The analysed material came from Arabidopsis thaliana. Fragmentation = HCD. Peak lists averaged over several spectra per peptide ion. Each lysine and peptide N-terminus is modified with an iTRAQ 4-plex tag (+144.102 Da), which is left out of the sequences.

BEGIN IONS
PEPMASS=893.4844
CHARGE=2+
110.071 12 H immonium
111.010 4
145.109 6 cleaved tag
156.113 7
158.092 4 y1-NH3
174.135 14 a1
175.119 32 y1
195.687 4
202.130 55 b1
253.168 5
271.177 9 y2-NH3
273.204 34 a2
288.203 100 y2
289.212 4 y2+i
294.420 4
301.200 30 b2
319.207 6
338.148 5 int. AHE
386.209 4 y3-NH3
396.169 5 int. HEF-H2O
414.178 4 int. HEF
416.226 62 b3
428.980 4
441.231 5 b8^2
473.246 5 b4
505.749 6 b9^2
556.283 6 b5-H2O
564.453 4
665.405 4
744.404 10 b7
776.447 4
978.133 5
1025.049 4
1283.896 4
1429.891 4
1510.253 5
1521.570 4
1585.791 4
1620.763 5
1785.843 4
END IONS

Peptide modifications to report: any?
Yes, record deamidation on N3.

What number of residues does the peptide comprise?
The peptide is 15 residues long.

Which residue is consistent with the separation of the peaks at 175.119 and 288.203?
Observed difference: 113.084. Matching residue: leucine or isoleucine (L/I). Residue mass: 113.084.

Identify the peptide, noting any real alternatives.
GVN(+0.98)GTVAHEFIIDLR (0.99)

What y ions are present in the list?
y1 and y2.